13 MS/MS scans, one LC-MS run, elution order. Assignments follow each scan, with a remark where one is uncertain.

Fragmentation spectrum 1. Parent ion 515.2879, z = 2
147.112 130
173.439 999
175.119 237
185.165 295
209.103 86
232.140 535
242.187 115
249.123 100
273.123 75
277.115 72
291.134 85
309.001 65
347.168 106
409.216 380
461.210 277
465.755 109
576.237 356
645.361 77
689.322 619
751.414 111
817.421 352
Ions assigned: 689.322 = y6 | 232.140 = y2 | 409.216 = y7++ | 576.237 = y5 | 817.421 = y7 | 185.165 = a2 | 461.210 = y4 | 175.119 = y1 | 242.187 = internal LK | 465.755 = y8++ | 347.168 = y3
Top hit: VLKLDNN(+0.98)GR
Confidence in the match: 99%
Could also be: nothing close
PTMs: deamidation on N7
Formula: C43H76N14O15
Theoretical neutral mass: 1028.5615 Da
Mass error: -0.2 ppm
Stretches of unproven order: none

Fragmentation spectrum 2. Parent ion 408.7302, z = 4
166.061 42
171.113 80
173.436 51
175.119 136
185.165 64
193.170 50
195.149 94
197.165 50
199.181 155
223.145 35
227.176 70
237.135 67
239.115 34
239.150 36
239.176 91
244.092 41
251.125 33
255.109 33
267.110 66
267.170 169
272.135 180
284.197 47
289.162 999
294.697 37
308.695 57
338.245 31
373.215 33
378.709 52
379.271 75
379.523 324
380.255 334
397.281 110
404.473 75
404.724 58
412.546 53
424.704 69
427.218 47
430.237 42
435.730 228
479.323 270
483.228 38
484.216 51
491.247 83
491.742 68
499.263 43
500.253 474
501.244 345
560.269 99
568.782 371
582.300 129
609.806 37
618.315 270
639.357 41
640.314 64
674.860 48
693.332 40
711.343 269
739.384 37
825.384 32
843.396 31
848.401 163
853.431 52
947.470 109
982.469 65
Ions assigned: 289.162 = y2 | 500.253 = y8++ | 568.782 = y9++ | 501.244 = y4 | 380.255 = b3-NH3 | 379.523 = y9+++ | 618.315 = y10++ | 479.323 = b4-NH3 | 435.730 = y7++ | 272.135 = y2-NH3 | 267.170 = b2-NH3 | 199.181 = internal LI-CO | 175.119 = y1 | 397.281 = b3 | 560.269 = y9-NH3++ | 491.247 = y8-H2O++ | 171.113 = b1 | 379.271 = b3-H2O | 404.473 = p-NH3++++ | 227.176 = internal LI | 491.742 = y8-NH3++ | 237.135 = internal VH | 267.110 = internal HE | 982.469 = y8-NH3 | 640.314 = y5-NH3 | 404.724 = p-NH3++++ M+1 | 308.695 = b5-NH3++ | 412.546 = y10+++ | 853.431 = y7-NH3 | 378.709 = y6++ | 484.216 = y4-NH3 | 674.860 = y11++ | 284.197 = b2 | 427.218 = y7-NH3++ | 499.263 = internal ENVR | 430.237 = b7-NH3++ | 244.092 = internal EN | 483.228 = y4-H2O | 609.806 = y10-NH3++ | 739.384 = y6-NH3 | 239.115 = internal HE-CO | 251.125 = y4++ | 373.215 = b6-NH3++
Top hit: (+42.01)-KLIVHENVRPDNR
Confidence in the match: 90%
Could also be: nothing close
PTMs: acetylation on the N-terminus
Formula: C70H118N24O21
Theoretical neutral mass: 1630.8903 Da
Mass error: +0.8 ppm
Stretches of unproven order: V8-R9, P10-D11

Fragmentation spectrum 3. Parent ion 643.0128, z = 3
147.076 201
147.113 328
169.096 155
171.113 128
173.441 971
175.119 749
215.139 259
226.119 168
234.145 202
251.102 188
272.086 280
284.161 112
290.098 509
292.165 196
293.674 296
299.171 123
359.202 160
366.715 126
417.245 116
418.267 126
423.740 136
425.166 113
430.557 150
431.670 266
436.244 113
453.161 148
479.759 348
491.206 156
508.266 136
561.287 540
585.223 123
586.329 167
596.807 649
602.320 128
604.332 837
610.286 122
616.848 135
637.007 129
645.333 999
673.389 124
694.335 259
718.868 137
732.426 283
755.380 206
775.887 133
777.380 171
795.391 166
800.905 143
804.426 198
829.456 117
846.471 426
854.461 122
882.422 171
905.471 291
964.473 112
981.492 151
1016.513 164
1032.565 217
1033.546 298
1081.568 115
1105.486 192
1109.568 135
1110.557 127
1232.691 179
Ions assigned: 604.332 = y6 | 290.098 = b3 | 846.471 = y8 | 147.113 = y1 | 732.426 = y7 | 272.086 = b3-H2O | 694.335 = b6 | 1032.565 = y10 | 147.076 = a2 | 1232.691 = y12 | 777.380 = b7-H2O | 795.391 = b7 | 981.492 = b9 | 453.161 = b4 | 423.740 = y8++ | 616.848 = y12++ | 637.007 = p-NH3+++ | 366.715 = y7++ | 418.267 = y4 | 673.389 = y13++ | 425.166 = a4 | 964.473 = b9-NH3
Top hit: SSDYKITVSVNKGEGTLK with an M+1 precursor
Confidence in the match: 99%
Could also be: nothing close
PTMs: none
Formula: C83H140N22O30
Theoretical neutral mass: 1925.0106 Da
Stretches of unproven order: S1-D3, G13-E14, G15-L17

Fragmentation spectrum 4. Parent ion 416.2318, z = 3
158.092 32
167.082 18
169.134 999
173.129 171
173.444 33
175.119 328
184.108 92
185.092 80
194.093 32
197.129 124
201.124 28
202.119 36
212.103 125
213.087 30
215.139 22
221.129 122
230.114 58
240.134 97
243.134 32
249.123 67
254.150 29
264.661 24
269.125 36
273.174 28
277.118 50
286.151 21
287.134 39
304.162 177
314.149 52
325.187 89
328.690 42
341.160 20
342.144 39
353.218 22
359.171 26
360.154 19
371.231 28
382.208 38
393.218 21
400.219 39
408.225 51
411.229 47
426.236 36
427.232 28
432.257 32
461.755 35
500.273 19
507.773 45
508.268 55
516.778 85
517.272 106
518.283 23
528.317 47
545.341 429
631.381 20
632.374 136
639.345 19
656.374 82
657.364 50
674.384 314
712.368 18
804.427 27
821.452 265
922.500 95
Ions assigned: 169.134 = a2 | 545.341 = y4 | 175.119 = y1 | 674.384 = y5 | 821.452 = y6 | 304.162 = y2 | 212.103 = internal QT-H2O | 197.129 = b2 | 221.129 = internal TF-CO | 517.272 = y8-NH3++ | 922.500 = y7 | 325.187 = b3 | 516.778 = y8-H2O++ | 656.374 = y5-H2O | 249.123 = internal TF | 230.114 = internal QT | 408.225 = b4-H2O | 277.118 = internal FE | 528.317 = y4-NH3 | 411.229 = y6++ | 328.690 = y5-H2O++ | 287.134 = y2-NH3 | 400.219 = y3-NH3 | 426.236 = b4 | 202.119 = internal QT-CO | 461.755 = y7++ | 158.092 = y1-NH3 | 243.134 = internal LE | 371.231 = internal EKL | 273.174 = y4++ | 804.427 = y6-NH3 | 264.661 = y4-NH3++ | 215.139 = internal LE-CO | 353.218 = internal EKL-H2O | 286.151 = y2-H2O | 500.273 = internal EKLE
Top hit: (+26.02)-AVQTFEKLER
Confidence in the match: 85%
Could also be: nothing close
PTMs: an acetaldehyde adduct on the N-terminus
Theoretical neutral mass: 1245.6717 Da
Mass error: +1.5 ppm
Stretches of unproven order: A1-V2, K7-L8

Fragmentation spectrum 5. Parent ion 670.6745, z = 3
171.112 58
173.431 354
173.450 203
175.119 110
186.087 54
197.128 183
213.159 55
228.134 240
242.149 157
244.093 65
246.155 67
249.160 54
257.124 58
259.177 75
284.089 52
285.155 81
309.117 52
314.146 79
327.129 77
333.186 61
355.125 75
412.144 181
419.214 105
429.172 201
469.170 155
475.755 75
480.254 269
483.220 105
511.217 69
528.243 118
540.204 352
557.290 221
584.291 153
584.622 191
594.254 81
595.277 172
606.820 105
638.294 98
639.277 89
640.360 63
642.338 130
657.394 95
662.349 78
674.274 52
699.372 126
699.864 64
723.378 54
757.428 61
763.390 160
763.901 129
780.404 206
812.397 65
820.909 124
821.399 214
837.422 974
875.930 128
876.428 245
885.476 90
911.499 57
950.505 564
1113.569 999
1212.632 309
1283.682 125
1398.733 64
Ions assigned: 1113.569 = y10 | 837.422 = y8 | 950.505 = y9 | 1212.632 = y11 | 480.254 = y4 | 876.428 = y17-NH3++ | 228.134 = internal VQ | 557.290 = y10++ | 780.404 = y7 | 595.277 = y5 | 763.390 = y15++ | 242.149 = b3 | 642.338 = y12++ | 875.930 = y17-H2O++ | 1283.682 = y12 | 820.909 = y16++ | 175.119 = y1 | 606.820 = y11++ | 419.214 = y8++ | 285.155 = internal NAV | 314.146 = internal GANA | 475.755 = y9++ | 246.155 = y2 | 812.397 = y16-NH3++ | 244.093 = internal QN(+0.98) | 333.186 = y3 | 171.112 = internal AV | 257.124 = internal ANA | 723.378 = y6 | 186.087 = internal AN
Top hit: AAVQN(+0.98)GANAVYLGGKDFSAR
Confidence in the match: 90%
Could also be: nothing close
PTMs: deamidation on N5
Formula: C87H136N26O29
Theoretical neutral mass: 2008.9967 Da
Mass error: +2.5 ppm
Stretches of unproven order: A1-V3, G6-N8

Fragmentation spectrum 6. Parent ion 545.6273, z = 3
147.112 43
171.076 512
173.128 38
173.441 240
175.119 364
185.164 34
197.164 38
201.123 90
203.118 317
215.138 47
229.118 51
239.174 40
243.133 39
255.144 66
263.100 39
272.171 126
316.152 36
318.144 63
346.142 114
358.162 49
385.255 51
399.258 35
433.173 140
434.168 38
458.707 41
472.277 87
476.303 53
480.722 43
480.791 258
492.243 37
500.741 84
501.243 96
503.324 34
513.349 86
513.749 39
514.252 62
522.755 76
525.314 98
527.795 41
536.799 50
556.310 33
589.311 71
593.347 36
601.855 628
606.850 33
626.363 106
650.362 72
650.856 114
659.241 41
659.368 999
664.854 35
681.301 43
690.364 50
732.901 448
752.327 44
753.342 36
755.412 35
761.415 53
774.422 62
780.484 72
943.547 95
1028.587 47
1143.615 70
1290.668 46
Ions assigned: 659.368 = y11++ | 601.855 = y10++ | 171.076 = b2 | 732.901 = y12++ | 175.119 = y1 | 480.791 = y8++ | 433.173 = b4 | 650.856 = y11-NH3++ | 943.547 = y8-NH3 | 201.123 = internal DL-CO | 472.277 = y8-NH3++ | 513.349 = y4 | 650.362 = y11-H2O++ | 780.484 = y7-NH3 | 318.144 = b3 | 761.415 = y13++ | 229.118 = internal DL | 536.799 = y9-NH3++ | 358.162 = internal DLE | 215.138 = internal LE-CO | 263.100 = internal FD | 243.133 = internal LE | 593.347 = y10-NH3++ | 399.258 = y7++
Top hit: (+26.02)-SGFDLEYGARPLKR
Confidence in the match: 80%
Could also be: nothing close

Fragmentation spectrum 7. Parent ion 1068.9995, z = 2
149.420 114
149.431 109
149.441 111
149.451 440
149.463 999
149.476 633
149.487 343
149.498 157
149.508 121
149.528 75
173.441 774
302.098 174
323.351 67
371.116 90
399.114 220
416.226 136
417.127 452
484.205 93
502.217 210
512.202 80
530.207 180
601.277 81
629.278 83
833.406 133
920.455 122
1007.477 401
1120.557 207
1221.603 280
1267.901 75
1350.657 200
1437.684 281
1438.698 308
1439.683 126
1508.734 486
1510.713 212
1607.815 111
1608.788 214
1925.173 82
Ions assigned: 1508.734 = y16 | 417.127 = b4 | 1007.477 = y11 | 1438.698 = y15 M+1 | 1437.684 = y15 | 1221.603 = y13 | 399.114 = b4-H2O | 502.217 = a5 | 1120.557 = y12 | 1350.657 = y14 | 530.207 = b5 | 302.098 = b3 | 416.226 = y4 | 833.406 = y9 | 920.455 = y10 | 1607.815 = y17 | 629.278 = b6 | 512.202 = b5-H2O
Top hit: N(+0.98)GEDIVASETISSGTGTTGPSR
Confidence in the match: 95%
Could also be: nothing close
PTMs: deamidation on N1
Formula: C85H141N25O39
Theoretical neutral mass: 2135.9819 Da
Mass error: +1.2 ppm
Stretches of unproven order: N1-E3, G14-T18, G19-R22

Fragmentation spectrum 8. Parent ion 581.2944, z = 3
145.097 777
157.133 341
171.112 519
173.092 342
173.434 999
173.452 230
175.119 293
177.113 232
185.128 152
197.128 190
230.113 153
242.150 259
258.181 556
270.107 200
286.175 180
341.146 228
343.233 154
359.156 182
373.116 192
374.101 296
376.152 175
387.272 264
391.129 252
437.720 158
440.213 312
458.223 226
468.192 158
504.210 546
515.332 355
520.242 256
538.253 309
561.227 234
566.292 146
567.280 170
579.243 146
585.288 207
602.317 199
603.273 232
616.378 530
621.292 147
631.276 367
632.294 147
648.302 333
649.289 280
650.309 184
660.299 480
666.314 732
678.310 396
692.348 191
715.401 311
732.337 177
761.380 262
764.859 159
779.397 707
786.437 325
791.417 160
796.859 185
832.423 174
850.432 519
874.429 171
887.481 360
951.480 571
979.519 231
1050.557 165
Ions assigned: 666.314 = y5 | 779.397 = y6 | 951.480 = y8 | 171.112 = b2 | 850.432 = y7 | 660.299 = b7-H2O | 678.310 = b7 | 648.302 = y5-H2O | 440.213 = b5-H2O | 538.253 = y4 | 649.289 = y5-NH3 | 761.380 = y6-H2O | 520.242 = y4-H2O | 603.273 = b6-H2O | 458.223 = b5 | 650.309 = a7 | 359.156 = internal AGTE | 286.175 = internal ITA | 832.423 = y7-H2O | 874.429 = b9-H2O | 230.113 = internal AGT | 621.292 = b6
Top hit: VAGTEYGITAIQM(+31.99)DIK
Confidence in the match: 80%
Could also be: nothing close

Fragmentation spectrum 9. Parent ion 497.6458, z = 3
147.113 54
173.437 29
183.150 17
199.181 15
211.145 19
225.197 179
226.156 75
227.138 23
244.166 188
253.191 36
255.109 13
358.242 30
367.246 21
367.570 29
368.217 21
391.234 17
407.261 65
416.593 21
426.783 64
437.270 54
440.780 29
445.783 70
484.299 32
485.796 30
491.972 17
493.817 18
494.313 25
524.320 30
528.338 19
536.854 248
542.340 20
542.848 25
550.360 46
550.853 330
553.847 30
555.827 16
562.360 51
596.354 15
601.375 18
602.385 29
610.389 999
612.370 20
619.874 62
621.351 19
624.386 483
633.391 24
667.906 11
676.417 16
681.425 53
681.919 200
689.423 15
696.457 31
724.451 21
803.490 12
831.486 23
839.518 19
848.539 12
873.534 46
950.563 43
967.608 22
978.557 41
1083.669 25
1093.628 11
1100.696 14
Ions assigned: 624.386 = b10++ | 550.853 = b9++ | 244.166 = y2 | 225.197 = a2 | 226.156 = y2-H2O | 445.783 = b7++ | 619.874 = y10++ | 147.113 = y1 | 437.270 = b7-NH3++ | 562.360 = y9++ | 873.534 = b7-NH3 | 253.191 = b2 | 524.320 = b4 | 553.847 = y9-NH3++ | 485.796 = b8-NH3++ | 1083.669 = b9-NH3 | 494.313 = b8++ | 227.138 = y2-NH3 | 967.608 = y8 | 367.246 = internal RPI | 724.451 = internal PIRPLF | 368.217 = b3 | 542.340 = b9-NH3++ | 211.145 = internal PI | 601.375 = y5 | 491.972 = p-NH3+++ | 391.234 = y3 | 183.150 = internal PI-CO | 676.417 = y11++ | 1100.696 = b9 | 667.906 = y11-NH3++
Top hit: (+26.02)-LIDRPIRPLFPK
Confidence in the match: 75%
Could also be: nothing close

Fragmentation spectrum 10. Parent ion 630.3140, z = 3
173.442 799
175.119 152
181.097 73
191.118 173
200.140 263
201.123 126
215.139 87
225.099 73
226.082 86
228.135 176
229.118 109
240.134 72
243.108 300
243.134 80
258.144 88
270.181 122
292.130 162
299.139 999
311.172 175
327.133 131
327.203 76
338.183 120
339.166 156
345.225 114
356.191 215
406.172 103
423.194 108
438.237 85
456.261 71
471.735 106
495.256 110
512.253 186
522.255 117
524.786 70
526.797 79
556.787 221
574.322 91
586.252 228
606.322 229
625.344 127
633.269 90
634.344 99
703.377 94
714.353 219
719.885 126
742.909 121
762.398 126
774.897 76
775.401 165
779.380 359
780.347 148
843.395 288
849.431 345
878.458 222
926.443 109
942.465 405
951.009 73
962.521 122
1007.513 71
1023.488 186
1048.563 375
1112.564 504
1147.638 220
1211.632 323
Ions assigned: 779.380 = y6 | 849.431 = b7-NH3 | 1211.632 = b10 | 512.253 = y8++ | 1023.488 = y8 | 191.118 = a2 | 175.119 = y1 | 345.225 = y3 | 926.443 = y7 | 703.377 = b6
Top hit: AFQDKLYPFTW(+31.99)DAVR
Confidence in the match: 85%
Could also be: nothing close
PTMs: dioxidation on W11
Formula: C89H125N21O25
Theoretical neutral mass: 1887.9155 Da
Mass error: +2.4 ppm
Stretches of unproven order: A1-L6, W11-D12, A13-V14

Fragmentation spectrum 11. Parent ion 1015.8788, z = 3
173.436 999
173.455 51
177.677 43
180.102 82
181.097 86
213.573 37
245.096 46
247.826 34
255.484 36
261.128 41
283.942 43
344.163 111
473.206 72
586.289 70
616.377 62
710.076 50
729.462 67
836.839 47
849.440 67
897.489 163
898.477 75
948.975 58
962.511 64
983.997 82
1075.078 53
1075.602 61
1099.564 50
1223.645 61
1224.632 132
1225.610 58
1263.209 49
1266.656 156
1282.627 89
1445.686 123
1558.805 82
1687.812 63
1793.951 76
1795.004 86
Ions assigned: 897.489 = y16++ | 1793.951 = y16 | 849.440 = y7 | 962.511 = y8 | 1075.078 = y19++ | 1099.564 = y9 | 261.128 = b2
Top hit: IM(+15.99)NFGAFVEILPGKEGLLHISHIAHER with an M+1 precursor
Confidence in the match: 60%
Could also be: nothing close

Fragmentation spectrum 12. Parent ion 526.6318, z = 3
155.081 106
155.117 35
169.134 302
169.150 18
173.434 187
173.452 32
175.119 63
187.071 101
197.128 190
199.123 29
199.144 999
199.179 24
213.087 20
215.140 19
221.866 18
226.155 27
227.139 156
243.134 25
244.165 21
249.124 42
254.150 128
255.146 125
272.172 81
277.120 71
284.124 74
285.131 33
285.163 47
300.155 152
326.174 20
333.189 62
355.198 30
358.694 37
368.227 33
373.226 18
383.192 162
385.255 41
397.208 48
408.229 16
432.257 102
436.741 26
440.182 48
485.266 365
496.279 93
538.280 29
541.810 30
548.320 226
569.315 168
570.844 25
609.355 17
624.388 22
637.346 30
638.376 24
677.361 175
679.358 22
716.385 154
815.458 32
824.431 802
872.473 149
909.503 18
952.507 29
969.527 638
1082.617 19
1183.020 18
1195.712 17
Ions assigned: 969.527 = y9 | 485.266 = y9++ | 169.134 = a2 | 197.128 = b2 | 569.315 = y5 | 383.192 = b4 | 716.385 = y6 | 300.155 = internal GEL | 872.473 = y8 | 254.150 = b3 | 155.081 = internal PG | 432.257 = y4 | 187.071 = internal GE | 496.279 = b5 | 175.119 = y1 | 333.189 = y3 | 285.163 = y5++ | 358.694 = y6++ | 815.458 = y7 | 355.198 = a4 | 637.346 = internal PGVFHV | 541.810 = y10++ | 538.280 = internal PGVFH | 952.507 = y9-NH3 | 226.155 = a3 | 436.741 = y8++ | 243.134 = internal EL | 215.140 = internal EL-CO | 1082.617 = y10 | 609.355 = b6 | 1195.712 = y11 | 408.229 = y7++
Top hit: (+26.02)-VAGELLPGVFHVSAR
Confidence in the match: 85%
Could also be: nothing close
PTMs: an acetaldehyde adduct on the N-terminus
Theoretical neutral mass: 1576.8726 Da
Mass error: +0.6 ppm
Stretches of unproven order: V1-A2, S13-A14

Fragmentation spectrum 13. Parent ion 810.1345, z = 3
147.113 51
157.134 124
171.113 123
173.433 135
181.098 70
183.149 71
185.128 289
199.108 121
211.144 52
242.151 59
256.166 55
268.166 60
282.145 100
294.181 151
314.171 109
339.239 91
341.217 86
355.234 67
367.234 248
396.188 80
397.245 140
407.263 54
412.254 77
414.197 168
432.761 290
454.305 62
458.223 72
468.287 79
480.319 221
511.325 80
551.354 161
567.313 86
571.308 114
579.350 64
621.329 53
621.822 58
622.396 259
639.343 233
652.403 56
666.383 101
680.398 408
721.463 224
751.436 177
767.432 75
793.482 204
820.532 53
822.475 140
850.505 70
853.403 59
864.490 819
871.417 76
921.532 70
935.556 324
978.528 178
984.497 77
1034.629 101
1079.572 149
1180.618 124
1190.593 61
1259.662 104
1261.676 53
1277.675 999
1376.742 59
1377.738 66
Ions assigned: 1277.675 = y12 | 864.490 = y8 | 185.128 = b2 | 639.343 = y12++ | 978.528 = y9 | 414.197 = internal PTTN | 294.181 = y2 | 1079.572 = y10 | 157.134 = a2 | 1180.618 = y11 | 171.113 = internal AV | 199.108 = internal PT | 571.308 = internal PTSTAI | 314.171 = b3 | 1259.662 = y12-H2O | 666.383 = b7 | 567.313 = b6 | 767.432 = y7 | 458.223 = internal PTSTA | 183.149 = internal IP-CO | 181.098 = internal PT-H2O | 579.350 = y5 | 256.166 = internal VGV | 407.263 = y3 | 211.144 = internal IP | 147.113 = y1
Top hit: IAEPVGVLSAVIPTTNPTSTAIFK with an M+2 precursor
Confidence in the match: 90%
Could also be: nothing close
PTMs: none
Formula: C111H184N26O34
Theoretical neutral mass: 2425.3468 Da
Stretches of unproven order: I1-A2, P4-G6, L8-I12, T18-S19, T20-A21

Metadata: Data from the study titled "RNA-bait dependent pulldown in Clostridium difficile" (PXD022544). In terms of species, the sample is from Clostridioides difficile 630. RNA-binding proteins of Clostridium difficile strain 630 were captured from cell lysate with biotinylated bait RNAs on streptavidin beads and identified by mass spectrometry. Recorded for this sample: strain: 630; material: cell lysate; extract: RNA-bait pull-down eluate (streptavidin beads). Proteolysis was carried out with trypsin. Spectra were acquired by HCD fragmentation; the instrument was Orbitrap Fusion.